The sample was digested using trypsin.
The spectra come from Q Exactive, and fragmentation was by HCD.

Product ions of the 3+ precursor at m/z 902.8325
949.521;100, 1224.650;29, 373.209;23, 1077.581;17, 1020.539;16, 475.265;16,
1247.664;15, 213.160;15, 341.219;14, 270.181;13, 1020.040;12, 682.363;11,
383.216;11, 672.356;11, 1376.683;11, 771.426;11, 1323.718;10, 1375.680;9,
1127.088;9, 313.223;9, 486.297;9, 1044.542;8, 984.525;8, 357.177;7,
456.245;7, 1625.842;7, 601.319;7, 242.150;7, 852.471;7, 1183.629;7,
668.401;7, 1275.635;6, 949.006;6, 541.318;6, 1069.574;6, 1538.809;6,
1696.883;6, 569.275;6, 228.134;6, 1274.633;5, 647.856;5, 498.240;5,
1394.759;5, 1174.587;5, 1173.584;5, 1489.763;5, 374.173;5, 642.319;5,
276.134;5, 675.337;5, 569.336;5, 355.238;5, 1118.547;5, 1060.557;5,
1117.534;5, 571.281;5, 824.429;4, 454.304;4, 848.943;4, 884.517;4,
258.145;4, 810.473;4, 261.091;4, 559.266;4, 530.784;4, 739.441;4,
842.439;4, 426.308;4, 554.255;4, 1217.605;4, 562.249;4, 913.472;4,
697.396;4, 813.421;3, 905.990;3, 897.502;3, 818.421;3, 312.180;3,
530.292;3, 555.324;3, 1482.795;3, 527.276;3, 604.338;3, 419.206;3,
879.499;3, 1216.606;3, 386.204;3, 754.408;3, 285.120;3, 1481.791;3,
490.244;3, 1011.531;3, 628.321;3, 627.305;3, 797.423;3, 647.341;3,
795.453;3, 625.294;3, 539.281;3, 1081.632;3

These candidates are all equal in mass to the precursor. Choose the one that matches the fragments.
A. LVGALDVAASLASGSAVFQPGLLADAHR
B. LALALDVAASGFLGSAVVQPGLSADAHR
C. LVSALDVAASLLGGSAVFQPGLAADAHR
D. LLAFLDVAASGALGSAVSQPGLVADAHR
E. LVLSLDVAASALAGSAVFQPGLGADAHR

LVGALDVAASLASGSAVFQPGLLADAHR, choice A.

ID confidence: 0.90
Peak identities:
| m/z | ion |
|---|---|
| 312.18 | y2 +HR |
| 383.22 | y3 +A |
| 498.24 | y4 +D |
| 569.28 | y5 +A |
| 682.36 | y6 +L |
| 795.45 | y7 +L |
| 852.47 | y8 +G |
| 949.52 | y9 +P |
| 475.27 | y9(2+) |
| 1077.58 | y10 +Q |
| 1224.65 | y11 +F |
| 1323.72 | y12 +V |
| 1394.76 | y13 +A |
| 1481.79 | y14 +S |
| 1538.81 | y15 +G |
| 1625.84 | y16 +S |
| 813.42 | y16(2+) |
| 1696.88 | y17 +A |
| 848.94 | y17(2+) |
| 949.01 | y19(2+) +SL |
| 984.53 | y20(2+) +A |
| 1020.04 | y21(2+) +A |
| 1069.57 | y22(2+) +V |
| 1127.09 | y23(2+) +D |
| 1183.63 | y24(2+) +L |
| 1247.66 | y26(2+) +GA |
| 213.16 | b2 +LV |
| 270.18 | b3 +G |
| 341.22 | b4 +A |
| 454.30 | b5 +L |
| 569.34 | b6 +D |
| 668.40 | b7 +V |
| 739.44 | b8 +A |
| 810.47 | b9 +A |
| 897.50 | b10 +S |
| 1081.63 | b12 +LA |
| 276.13 | y5-H2O(2+) |
| 1060.56 | y10-NH3 |
| 530.29 | y10-H2O(2+) |
| 530.78 | y10-NH3(2+) |
| 1011.53 | y21-NH3(2+) |
| 879.50 | b10-H2O |
| 313.22 | a4 |
| 426.31 | a5 |
| 228.13 | VGA internal |
| 242.15 | GAL internal |
| 258.15 | SAV internal |
| 357.18 | GALD internal |
| 1020.54 | y21(2+) iso1 |
| 1482.80 | y14 iso1 |